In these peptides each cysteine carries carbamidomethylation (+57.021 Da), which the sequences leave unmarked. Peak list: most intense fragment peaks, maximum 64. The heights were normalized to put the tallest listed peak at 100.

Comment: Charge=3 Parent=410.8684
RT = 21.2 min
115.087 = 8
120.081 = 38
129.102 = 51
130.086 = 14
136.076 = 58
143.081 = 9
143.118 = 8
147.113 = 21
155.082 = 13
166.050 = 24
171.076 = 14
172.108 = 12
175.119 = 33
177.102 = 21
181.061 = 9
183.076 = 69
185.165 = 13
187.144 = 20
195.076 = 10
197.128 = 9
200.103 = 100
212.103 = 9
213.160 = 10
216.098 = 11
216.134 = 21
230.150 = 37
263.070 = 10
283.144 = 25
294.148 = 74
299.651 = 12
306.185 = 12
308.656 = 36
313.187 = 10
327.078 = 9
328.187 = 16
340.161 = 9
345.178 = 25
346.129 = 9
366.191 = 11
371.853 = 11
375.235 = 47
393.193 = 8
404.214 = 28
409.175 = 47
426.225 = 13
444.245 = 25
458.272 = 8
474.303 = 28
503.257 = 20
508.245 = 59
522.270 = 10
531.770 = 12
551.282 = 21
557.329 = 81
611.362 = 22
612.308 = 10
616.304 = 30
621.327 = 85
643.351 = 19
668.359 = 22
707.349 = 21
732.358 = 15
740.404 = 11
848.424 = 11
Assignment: SQM[Oxidation]QEHVSLR
Reliability: 90%
Molecular formula: C49H83N17O18S | Precursor mass error: +0.9 ppm | Share of listed intensity explained: 11% | From protein: Collagen alpha-1(VI) chain (COL6A1, P12109)
Peak annotations: 175.119 is y1, 216.098 is b2, 306.185 is y5++, 375.235 is y3, 426.225 is y7-NH3++, 474.303 is y4, 611.362 is y5, 740.404 is y6

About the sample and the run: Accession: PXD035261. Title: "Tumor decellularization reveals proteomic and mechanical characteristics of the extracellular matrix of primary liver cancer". The origin of the sample is Homo sapiens. The peptides result from digestion with trypsin. Fragmentation was carried out by HCD, with Orbitrap Fusion Lumos as the instrument.